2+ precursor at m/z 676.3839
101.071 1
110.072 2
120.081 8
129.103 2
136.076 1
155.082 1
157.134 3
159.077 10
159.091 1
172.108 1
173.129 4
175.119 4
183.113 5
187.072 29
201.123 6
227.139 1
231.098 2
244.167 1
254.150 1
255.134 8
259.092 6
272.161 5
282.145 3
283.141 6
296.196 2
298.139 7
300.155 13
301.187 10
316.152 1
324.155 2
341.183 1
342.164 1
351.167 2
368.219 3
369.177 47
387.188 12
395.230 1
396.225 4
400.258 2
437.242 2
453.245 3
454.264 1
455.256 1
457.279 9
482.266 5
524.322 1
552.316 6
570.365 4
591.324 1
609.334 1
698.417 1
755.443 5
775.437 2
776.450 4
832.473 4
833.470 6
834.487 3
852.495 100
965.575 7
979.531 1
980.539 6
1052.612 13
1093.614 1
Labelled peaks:
244.167: y2 +PK
301.187: y3 +G
400.258: y4 +V
457.279: y5 +G
570.365: y6 +L
698.417: y7 +Q
755.443: y8 +G
852.495: y9 +P
965.575: y10 +L
1052.612: y11 +S
187.072: b2 +DA
300.155: b3 +L
387.188: b4 +S
129.103: y1-H2O
227.139: y2-NH3
282.145: b3-H2O
369.177: b4-H2O
482.266: b5-H2O
159.077: a2
272.161: a3
155.082: internal-PG
173.129: internal-LS-CO
183.113: internal-LS-H2O
201.123: internal-LS
254.150: internal-VGP
283.141: internal-PGQ
396.225: internal-LPGQ
453.245: internal-PGQLG
552.316: internal-PGQLGV
101.071: immonium Q
Match: DALSLPGQLGVGPK (confidence 99%)
Precursor error: +1.9 ppm
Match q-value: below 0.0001
Observed mass: 1350.753 Da
Residues whose order the peaks leave open: D1-A2, P13-K14

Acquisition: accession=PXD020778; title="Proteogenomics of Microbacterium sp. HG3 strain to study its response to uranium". Source organism: Microbacterium sp. Experimental condition: strain: HG3. Digestion enzyme: trypsin. Mass spectrometer: Q Exactive HF.